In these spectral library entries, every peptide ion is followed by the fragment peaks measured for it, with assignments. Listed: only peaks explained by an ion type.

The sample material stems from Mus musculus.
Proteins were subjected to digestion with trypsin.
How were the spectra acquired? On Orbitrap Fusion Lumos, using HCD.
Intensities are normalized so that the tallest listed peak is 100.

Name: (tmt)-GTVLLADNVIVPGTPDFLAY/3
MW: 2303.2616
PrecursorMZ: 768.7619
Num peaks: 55
120.081 13 immonium F
136.076 7 immonium Y
155.082 4 int(PG)
157.134 2 int(LA-CO)
159.076 2 int(GT)
182.081 17 y1+
185.092 3 int(PD-CO)
185.128 4 int(LA)
185.165 3 int(VL-CO)
187.071 3 int(AD)
213.087 23 int(PD)
213.160 2 int(VL)
230.077 7 int(DN)
230.170 2 tag ion
233.165 2 int(FL-CO)
238.119 5 int(PGT-H2O)
253.118 9 y2+
256.129 13 int(PGT)
261.160 3 int(FL)
296.124 3 int(TPD-H2O)
300.156 7 int(LAD)
301.114 12 int(ADN)
314.135 2 int(TPD)
329.146 2 int(DNV)
360.156 27 int(PDF)
388.240 6 b2+
400.183 2 int(ADNV)
414.198 4 int(LADN)
459.313 4 a3+
468.209 14 int(PGTPD)
473.240 10 int(PDFL)
487.308 30 b3+
544.277 7 int(PDFLA)
572.397 4 a4+
600.392 100 b4+
615.278 6 int(PGTPDF)
685.481 4 a5+
713.476 75 b5+
725.351 2 y6+
784.513 30 b6+
899.540 61 b7+
980.473 4 y9+
985.588 7 a8+
995.572 2 b8-H2O+
996.563 2 b8-NH3+
1013.583 68 b8+
1084.657 5 a9+
1095.635 2 b9-NH3+
1112.651 28 b9+
1208.713 3 b10-NH3+
1225.736 12 b10+
1307.779 2 b11-NH3+
1308.780 2 b11-NH3+ iso1
1324.803 7 b11+
1325.806 8 b11+ iso1
Confidence: almost certain, 99%

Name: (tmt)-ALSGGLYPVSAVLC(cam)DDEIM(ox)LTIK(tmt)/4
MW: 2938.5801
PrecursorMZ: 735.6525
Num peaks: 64
133.043 4 immonium C(cam)
136.076 41 immonium Y
159.076 2 int(SA)
169.134 16 int(PV-CO)
187.144 2 int(LT-CO)
197.128 10 int(PV)
215.139 1 int(LT)
230.170 12 tag ion
233.131 4 int(IM(ox)-CO)
240.134 2 int(LSG-H2O)
245.077 2 int(DE)
258.145 7 int(LSG)
261.126 5 int(IM(ox))
266.150 18 int(PVS-H2O)
273.212 2 a1+
274.122 4 int(LC(cam))
276.065 5 int(C(cam)D)
284.161 9 int(PVS)
301.207 6 b1+
355.198 10 int(PVSA)
360.104 3 int(DDE)
371.229 2 int(SAVL)
376.276 54 y1+
389.149 2 int(LC(cam)D)
391.092 9 int(C(cam)DD)
414.291 7 b2+
454.266 7 int(PVSAV)
473.188 3 int(DDEI)
489.360 38 y2+
501.324 6 b3+
504.176 4 int(LC(cam)DD)
520.134 9 int(C(cam)DDE)
558.345 5 b4+
567.350 4 int(PVSAVL)
572.397 2 y3-H2O+
587.372 4 a5+
590.408 50 y3+
615.366 57 b5+
685.480 4 y4-H2O+
700.455 29 a6+
703.491 27 y4+
728.450 100 b6+
786.528 20 y5-CH4SO+
832.517 2 y5-H2O+
850.526 12 y5+
863.518 15 a7+
891.513 100 b7+
899.611 5 y6-CH4SO+
963.609 3 y6+
1028.651 2 y7-CH4SO+
1029.660 2 y7-CH4SO+ iso1
1087.633 5 b9+
1143.679 2 y8-CH4SO+
1174.665 2 b10+
1175.669 2 b10+ iso1
1245.703 3 b11+
1246.704 3 b11+ iso1
1258.707 2 y9-CH4SO+
1259.711 3 y9-CH4SO+ iso1
1322.703 2 y9+
1344.769 2 b12+
1345.774 2 b12+ iso1
1418.741 2 y10-CH4SO+
1419.740 3 y10-CH4SO+ iso1
Confidence: almost certain, 99%

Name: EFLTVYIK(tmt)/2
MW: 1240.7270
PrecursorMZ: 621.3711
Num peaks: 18
120.081 83 immonium F
136.076 6 immonium Y
173.128 58 int(TV-CO)
201.123 48 int(TV)
215.139 5 int(LT)
230.170 26 tag ion
233.165 38 int(FL-CO)
249.160 2 int(YI-CO)
261.160 23 int(FL)
277.155 1 int(YI)
359.250 2 y1-NH3+
362.207 1 a3+
376.276 98 y1+
390.202 7 b3+
461.276 2 int(FLTV)
489.360 78 y2+
634.411 1 y3-H2O+
652.423 100 y3+
Confidence: highly likely, 85%

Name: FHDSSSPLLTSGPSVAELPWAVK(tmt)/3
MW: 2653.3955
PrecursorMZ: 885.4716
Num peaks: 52
120.081 7 immonium F
155.081 3 int(GP)
159.091 5 immonium W
167.081 6 int(SP-H2O)
183.149 5 int(PL-CO)
185.092 4 int(SP)
211.144 4 int(PL)
224.103 6 int(SGP-H2O)
230.170 25 tag ion
242.113 3 int(SGP)
253.093 2 int(HD)
256.144 10 int(PW-CO)
266.150 4 int(PSV-H2O)
284.139 12 int(PW)
284.160 3 int(PSV)
285.134 10 b2+
340.125 2 int(HDS)
355.176 10 int(PWA)
376.276 54 y1+
379.659 2 b7++
400.162 6 b3+
415.260 4 y5++
475.344 39 y2+
484.240 2 int(PSVAE)
487.194 4 b4+
534.262 3 b10-H2O++
546.381 43 y3+
556.215 3 b5-H2O+
574.224 3 b5+
643.247 9 b6-H2O+
661.258 11 b6+
698.330 2 b14-H2O++
732.461 26 y4+
829.513 100 y5+
843.401 4 a8+
853.383 3 b8-H2O+
871.394 19 b8+
942.597 9 y6+
956.482 5 a9+
966.467 4 b9-H2O+
984.479 18 b9+
1067.517 7 b10-H2O+
1071.642 5 y7+
1085.526 9 b10+
1142.676 7 y8+
1154.547 3 b11-H2O+
1172.558 5 b11+
1211.568 5 b12-H2O+
1229.579 9 b12+
1395.658 4 b14-H2O+
1712.821 3 b17+
1825.899 2 b18+
Confidence: almost certain, 99%